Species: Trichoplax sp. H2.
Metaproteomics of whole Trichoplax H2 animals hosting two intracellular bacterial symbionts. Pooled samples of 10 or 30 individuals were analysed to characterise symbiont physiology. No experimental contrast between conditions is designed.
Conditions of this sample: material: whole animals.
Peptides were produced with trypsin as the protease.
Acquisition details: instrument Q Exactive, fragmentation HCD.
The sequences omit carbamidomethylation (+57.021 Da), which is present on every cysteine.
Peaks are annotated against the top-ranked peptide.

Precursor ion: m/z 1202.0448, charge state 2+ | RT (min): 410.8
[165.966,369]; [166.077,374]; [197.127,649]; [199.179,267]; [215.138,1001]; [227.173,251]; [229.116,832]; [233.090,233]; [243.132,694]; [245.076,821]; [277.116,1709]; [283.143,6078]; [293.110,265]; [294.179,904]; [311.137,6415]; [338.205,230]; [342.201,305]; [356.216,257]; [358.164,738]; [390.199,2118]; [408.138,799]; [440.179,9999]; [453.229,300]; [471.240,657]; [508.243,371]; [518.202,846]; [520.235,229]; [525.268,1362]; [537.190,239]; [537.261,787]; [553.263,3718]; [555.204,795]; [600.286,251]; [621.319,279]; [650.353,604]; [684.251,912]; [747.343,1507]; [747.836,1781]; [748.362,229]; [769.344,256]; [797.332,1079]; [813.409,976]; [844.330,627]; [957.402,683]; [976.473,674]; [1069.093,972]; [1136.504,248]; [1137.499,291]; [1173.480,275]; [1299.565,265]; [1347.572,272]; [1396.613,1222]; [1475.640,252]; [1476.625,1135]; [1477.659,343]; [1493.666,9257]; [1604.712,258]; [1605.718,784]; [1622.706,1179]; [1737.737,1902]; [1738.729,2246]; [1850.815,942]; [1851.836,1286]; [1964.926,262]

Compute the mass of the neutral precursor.
The calculation (m/z − 1.00728) × 2 returns 2402.075 Da.

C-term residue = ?
Lysine, i.e. K.

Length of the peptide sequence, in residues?
Its length is 18 residues.

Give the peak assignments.
y2 294.179
y4 537.261
y5 650.353
y6 813.409
y7 976.473
y8 1136.504
y9 1299.565
y10 1396.613
y11 1493.666
y11^2+ 747.343
y12 1622.706
y13 1737.737
y14 1850.815
b2 311.137
b3 440.179
b4 553.263
y4-NH3 520.235
y11-NH3 1476.625
y12-H2O 1604.712
a2 283.143
a4 525.268
internal II-CO 199.179
internal EI-CO 215.138
internal II 227.173
internal ID 229.116
internal EI 243.132
internal DE 245.076
internal FE 277.116
internal EII-H2O 338.205
internal IID 342.201
internal EII 356.216
internal FEI 390.199
internal EIID 471.240
internal PPYC 518.202
internal PPYCYY 844.330
y8 isotope 1137.499
y13 isotope 1738.729

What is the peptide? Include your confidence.
1. YFEIIDEPPYCYYLNEFK (confident)

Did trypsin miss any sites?
There are none.